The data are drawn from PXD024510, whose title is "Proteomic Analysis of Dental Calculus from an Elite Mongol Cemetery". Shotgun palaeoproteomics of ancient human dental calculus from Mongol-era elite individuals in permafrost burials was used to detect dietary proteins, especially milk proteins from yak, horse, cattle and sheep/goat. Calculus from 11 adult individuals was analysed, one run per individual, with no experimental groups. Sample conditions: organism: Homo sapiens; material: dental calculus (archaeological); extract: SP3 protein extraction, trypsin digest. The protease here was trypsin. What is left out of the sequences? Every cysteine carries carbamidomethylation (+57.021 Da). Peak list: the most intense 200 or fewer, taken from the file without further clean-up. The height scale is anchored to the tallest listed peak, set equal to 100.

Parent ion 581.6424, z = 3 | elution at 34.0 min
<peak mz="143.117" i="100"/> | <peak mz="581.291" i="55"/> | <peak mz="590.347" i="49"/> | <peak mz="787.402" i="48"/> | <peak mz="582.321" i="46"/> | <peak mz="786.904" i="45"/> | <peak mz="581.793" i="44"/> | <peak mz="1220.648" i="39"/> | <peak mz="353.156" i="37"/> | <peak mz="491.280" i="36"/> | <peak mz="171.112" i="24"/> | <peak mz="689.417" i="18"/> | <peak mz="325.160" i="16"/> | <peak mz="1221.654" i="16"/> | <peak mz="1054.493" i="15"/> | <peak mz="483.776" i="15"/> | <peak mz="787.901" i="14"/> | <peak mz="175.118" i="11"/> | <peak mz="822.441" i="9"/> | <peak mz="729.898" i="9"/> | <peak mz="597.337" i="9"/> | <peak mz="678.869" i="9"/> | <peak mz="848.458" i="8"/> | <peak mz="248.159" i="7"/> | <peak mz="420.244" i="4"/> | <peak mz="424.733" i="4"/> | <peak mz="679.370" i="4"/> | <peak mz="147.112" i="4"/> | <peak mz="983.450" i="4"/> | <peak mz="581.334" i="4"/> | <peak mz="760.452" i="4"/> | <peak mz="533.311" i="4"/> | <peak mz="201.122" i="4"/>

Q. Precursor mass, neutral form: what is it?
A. Multiplying (m/z − 1.00728) by 3 gives a neutral mass of 1741.905 Da.

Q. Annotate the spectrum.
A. 147.112 y1, 248.159 y2, 420.244 y4, 491.280 y5, 590.347 y6, 689.417 y7, 760.452 y8, 1220.648 y12, 786.904 y16^2, 171.112 b2, 983.450 b10, 1054.493 b11, 143.117 a2, 353.156 int TGGH, 787.402 y16^2 iso1, 787.901 y16^2 iso2, 1221.654 y12 iso1

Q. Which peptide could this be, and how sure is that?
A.
#1 GITGGHPAEYAVVAATTK (99%)

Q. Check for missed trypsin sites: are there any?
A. Zero.

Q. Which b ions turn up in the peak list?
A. b2, b10 and b11.